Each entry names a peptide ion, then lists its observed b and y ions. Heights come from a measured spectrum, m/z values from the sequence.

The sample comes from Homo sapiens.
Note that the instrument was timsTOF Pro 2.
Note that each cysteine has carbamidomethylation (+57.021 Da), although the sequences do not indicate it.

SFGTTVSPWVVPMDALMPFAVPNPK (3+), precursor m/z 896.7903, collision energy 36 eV
435.2476	100	y8^2+
455.2613	55	y4
593.2930	47	b6
625.3668	51	y6
680.3250	54	b7
764.3885	44	y14^2+
772.4352	63	y7
869.4880	85	y8
963.4570	53	b9
1000.5284	42	y9
1048.5391	88	y19^2+
1062.5255	44	b10
1113.6125	24	y10
1148.5970	7	y21^2+
1161.5939	62	b11

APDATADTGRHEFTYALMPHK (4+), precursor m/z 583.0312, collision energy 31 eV
284.1241	43	b3
284.1717	38	y2
381.2245	33	y3
456.2089	39	b5
512.2650	52	y4
547.2547	42	b11^2+
625.3490	54	y5
685.3102	37	b13^2+
696.3862	47	y6
735.8340	58	b14^2+
743.3206	13	b8
817.3657	100	b15^2+
852.8843	38	b16^2+
859.4495	43	y7
901.9358	53	y15^2+
937.4543	54	y16^2+
956.4432	35	b10
960.4971	32	y8

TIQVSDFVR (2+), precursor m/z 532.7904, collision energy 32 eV
343.1976	14	b3
421.2558	20	y3
536.2827	20	y4
623.3148	43	y5
722.3832	38	y6
850.4418	100	y7
963.5258	26	y8

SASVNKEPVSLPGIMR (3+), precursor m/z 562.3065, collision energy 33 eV
287.1625	37	y5^2+
345.1768	13	b4
358.6823	46	b7^2+
419.2435	29	y3
459.2198	54	b5
476.2650	36	y4
485.2811	35	y9^2+
573.3177	100	y5
587.3148	36	b6
613.8499	32	y11^2+
633.8381	36	b13^2+
686.4018	39	y6
716.3574	75	b7
773.4338	54	y7
799.4402	29	y15^2+
813.4101	13	b8
912.4785	40	b9
969.5550	45	y9
999.5106	24	b10
1098.5975	22	y10

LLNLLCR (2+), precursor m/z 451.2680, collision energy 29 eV
335.1496	31	y2
341.2183	16	b3
448.2337	67	y3
454.3024	28	b4
561.3177	100	y4
675.3607	91	y5
788.4447	88	y6

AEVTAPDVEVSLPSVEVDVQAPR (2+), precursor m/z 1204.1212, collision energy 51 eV
272.1717	80	y2
471.2674	100	y4
472.2402	48	b5
685.3628	52	y6
1011.4993	52	b10
1098.5314	27	b11
1196.6270	47	y11
1211.6154	46	b12
1396.7430	32	y13

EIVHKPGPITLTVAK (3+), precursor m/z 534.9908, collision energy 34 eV
418.2660	65	y4
486.2873	100	b9^2+
562.8555	94	y11^2+
607.3562	88	b5
842.5346	67	y8
899.5560	47	y9
996.6088	64	y10
1124.7037	59	y11

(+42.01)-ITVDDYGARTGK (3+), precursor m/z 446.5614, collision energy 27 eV
266.6637	19	y5^2+
376.7061	6	y7^2+
471.2449	7	b4
532.3202	100	y5
589.3416	12	y6
752.4050	18	y7
867.4319	2	y8
1182.5750	2	y11

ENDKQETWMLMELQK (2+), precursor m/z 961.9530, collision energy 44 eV
388.2554	91	y3
487.2147	87	b4
615.2733	74	b5
648.3385	67	y5
744.3159	87	b6
761.4226	86	y6
845.3635	60	b7
892.4631	41	y7
1078.5424	73	y8
1162.4834	74	b9
1179.5901	100	y9
1275.5674	28	b10
1308.6327	81	y10
1436.6913	72	y11
1535.6505	59	b12

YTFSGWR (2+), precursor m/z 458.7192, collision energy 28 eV
265.1183	6	b2
418.2197	13	y3
505.2518	58	y4
652.3202	100	y5
753.3679	86	y6

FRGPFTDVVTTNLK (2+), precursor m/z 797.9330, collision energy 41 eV
304.1768	10	b2
361.1983	21	b3
374.2398	67	y3
458.2510	26	b4
475.2875	81	y4
576.3351	58	y5
706.3671	71	b6
774.4720	77	y7
821.3940	75	b7
889.4989	37	y8
920.4625	77	b8
990.5466	19	y9
1019.5309	73	b9
1120.5786	62	b10
1221.6262	54	b11
1234.6677	43	y11
1291.6892	67	y12
1335.6692	94	b12
1448.7533	100	b13

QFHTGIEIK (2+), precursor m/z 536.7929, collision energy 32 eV
559.3450	100	y5
571.2623	51	b5
660.3926	64	y6
797.4516	76	y7
813.3890	43	b7